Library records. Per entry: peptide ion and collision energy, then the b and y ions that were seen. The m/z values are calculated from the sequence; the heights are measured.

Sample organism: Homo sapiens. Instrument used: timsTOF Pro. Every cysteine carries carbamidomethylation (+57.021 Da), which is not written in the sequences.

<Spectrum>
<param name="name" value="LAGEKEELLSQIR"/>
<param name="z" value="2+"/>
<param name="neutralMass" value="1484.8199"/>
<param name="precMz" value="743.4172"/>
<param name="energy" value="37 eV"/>
<mz>242.150 371.193 416.262 503.294 616.378 628.330 729.462 757.373 858.504 870.457 983.541 987.547 1115.642 1301.706 1311.715</mz>
<i>53 52 100 38 35 72 42 34 34 41 70 71 52 27 93</i>
<ann>"b3" "b4" "y3" "y4" "y5" "b6" "y6" "b7" "y7" "b8" "b9" "y8" "y9" "y11" "b12"</ann>
</Spectrum>

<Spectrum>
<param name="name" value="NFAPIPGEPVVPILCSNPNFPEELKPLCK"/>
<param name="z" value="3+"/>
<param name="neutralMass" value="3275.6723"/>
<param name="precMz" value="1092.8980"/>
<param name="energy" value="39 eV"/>
<mz>262.119 333.156 430.208 517.280 543.293 736.384 826.409 1078.548 1226.142 1290.664 1367.701 1472.769</mz>
<i>57 75 34 100 55 38 41 49 48 69 75 62</i>
<ann>"b2" "b3" "b4" "y4" "b5" "y12^2+" "b8" "y18^2+" "y21^2+" "y22^2+" "y24^2+" "y26^2+"</ann>
</Spectrum>

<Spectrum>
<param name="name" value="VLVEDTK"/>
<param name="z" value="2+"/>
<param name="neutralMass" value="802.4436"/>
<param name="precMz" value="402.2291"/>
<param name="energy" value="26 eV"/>
<mz>248.160 363.187 492.230 591.298 704.383</mz>
<i>58 100 89 49 51</i>
<ann>"y2" "y3" "y4" "y5" "y6"</ann>
</Spectrum>

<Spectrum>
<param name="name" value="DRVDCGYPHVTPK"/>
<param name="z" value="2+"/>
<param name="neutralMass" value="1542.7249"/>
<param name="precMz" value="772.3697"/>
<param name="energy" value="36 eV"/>
<mz>444.282 486.231 646.261 841.457 866.346 1058.509 1100.458 1300.574</mz>
<i>100 95 77 68 40 97 23 61</i>
<ann>"y4" "b4" "b5" "y7" "b7" "y9" "b9" "b11"</ann>
</Spectrum>

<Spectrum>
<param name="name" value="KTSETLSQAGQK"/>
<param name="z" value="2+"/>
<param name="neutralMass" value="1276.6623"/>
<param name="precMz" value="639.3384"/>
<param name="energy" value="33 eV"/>
<mz>531.289 547.272 618.321 660.356 731.405 747.388 832.452 946.484 961.495 1003.505 1048.527 1131.564 1149.575</mz>
<i>59 56 77 100 33 30 35 40 53 56 49 38 62</i>
<ann>"y5" "b5" "y6" "b6" "y7" "b7" "y8" "b9" "y9" "b10" "y10" "b11" "y11"</ann>
</Spectrum>

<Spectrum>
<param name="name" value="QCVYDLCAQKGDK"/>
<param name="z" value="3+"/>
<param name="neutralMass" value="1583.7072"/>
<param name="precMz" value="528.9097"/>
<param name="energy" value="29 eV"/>
<mz>319.161 388.165 575.315 599.282 646.352 648.816 779.339 806.383 919.467 1034.494 1197.557</mz>
<i>50 48 45 80 44 77 11 100 43 17 17</i>
<ann>"y3" "b3" "y5" "y10^2+" "y6" "y11^2+" "b6" "y7" "y8" "y9" "y10"</ann>
</Spectrum>

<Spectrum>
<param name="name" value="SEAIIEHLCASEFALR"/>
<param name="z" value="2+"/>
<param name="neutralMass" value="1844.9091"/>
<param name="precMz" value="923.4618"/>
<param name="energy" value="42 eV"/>
<mz>288.119 401.203 506.309 514.287 722.383 780.389 793.420 893.473 953.451 1053.503 1066.535 1203.594 1332.636</mz>
<i>41 51 72 80 28 100 41 89 48 27 20 16 47</i>
<ann>"b3" "b4" "y4" "b5" "y6" "b7" "y7" "b8" "y8" "b9" "y9" "y10" "y11"</ann>
</Spectrum>

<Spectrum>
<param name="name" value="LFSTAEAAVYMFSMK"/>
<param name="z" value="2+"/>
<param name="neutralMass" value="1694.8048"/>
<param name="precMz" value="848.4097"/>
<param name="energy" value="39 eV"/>
<mz>643.294 649.319 720.356 806.358 890.462 905.426 976.463 1176.543 1247.580 1435.660</mz>
<i>36 50 100 67 38 35 33 29 15 32</i>
<ann>"y5" "b6" "b7" "y6" "b9" "y7" "y8" "y10" "y11" "y13"</ann>
</Spectrum>

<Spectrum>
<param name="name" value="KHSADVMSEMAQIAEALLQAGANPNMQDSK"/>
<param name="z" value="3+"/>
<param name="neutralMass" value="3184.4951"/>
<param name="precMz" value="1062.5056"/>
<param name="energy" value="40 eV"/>
<mz>608.271 714.834 750.353 819.367 906.935 933.409 1027.506 1061.468 1063.024 1091.535 1127.054 1132.505 1260.564 1428.661 1520.202</mz>
<i>76 64 7 100 52 52 98 56 96 92 88 50 43 34 62</i>
<ann>"y5" "b13^2+" "b14^2+" "y7" "b17^2+" "y8" "b19^2+" "y10" "b20^2+" "b21^2+" "b22^2+" "y11" "y12" "b13" "b29^2+"</ann>
</Spectrum>

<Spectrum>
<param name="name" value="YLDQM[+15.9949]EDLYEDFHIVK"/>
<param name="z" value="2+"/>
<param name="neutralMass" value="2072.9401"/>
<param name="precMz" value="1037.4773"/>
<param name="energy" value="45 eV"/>
<mz>392.182 520.240 643.393 667.276 758.420 796.318 911.345 1050.526 1278.636 1578.630</mz>
<i>100 77 60 65 73 38 24 59 30 59</i>
<ann>"b3" "b4" "y5" "b5" "y6" "b6" "b7" "y8" "y10" "b12"</ann>
</Spectrum>

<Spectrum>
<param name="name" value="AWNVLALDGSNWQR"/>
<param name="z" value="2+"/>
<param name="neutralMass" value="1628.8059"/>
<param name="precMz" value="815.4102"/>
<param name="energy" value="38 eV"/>
<mz>747.353 862.380 975.464 1046.501 1159.585 1372.697</mz>
<i>92 89 78 89 100 41</i>
<ann>"y6" "y7" "y8" "y9" "y10" "y12"</ann>
</Spectrum>

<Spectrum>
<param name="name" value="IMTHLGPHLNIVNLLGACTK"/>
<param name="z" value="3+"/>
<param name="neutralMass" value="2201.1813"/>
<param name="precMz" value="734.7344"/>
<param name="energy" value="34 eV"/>
<mz>483.238 536.250 557.795 614.337 649.334 653.344 762.418 860.482 876.461 887.456 975.529 1000.540 1045.056 1088.613 1202.656</mz>
<i>82 68 96 77 37 46 51 94 41 56 74 68 53 100 85</i>
<ann>"b4" "y5" "b10^2+" "b11^2+" "y6" "b6" "y7" "y16^2+" "y8" "b8" "y9" "b9" "y19^2+" "y10" "y11"</ann>
</Spectrum>

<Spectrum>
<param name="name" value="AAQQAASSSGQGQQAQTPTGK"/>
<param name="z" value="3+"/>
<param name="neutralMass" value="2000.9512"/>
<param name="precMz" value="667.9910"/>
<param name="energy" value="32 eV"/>
<mz>402.235 470.236 503.282 541.273 628.305 631.341 687.834 702.378 830.437 1015.517</mz>
<i>100 55 39 56 52 67 56 81 41 57</i>
<ann>"y4" "b5" "y5" "b6" "b7" "y6" "y14^2+" "y7" "y8" "y10"</ann>
</Spectrum>

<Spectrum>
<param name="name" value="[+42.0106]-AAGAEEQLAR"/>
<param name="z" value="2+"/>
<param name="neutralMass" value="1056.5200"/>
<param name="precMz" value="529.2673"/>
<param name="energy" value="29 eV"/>
<mz>313.151 442.193 487.299 616.341 699.294 745.384 873.442</mz>
<i>68 37 36 34 28 100 54</i>
<ann>"b4" "b5" "y4" "y5" "b7" "y6" "y8"</ann>
</Spectrum>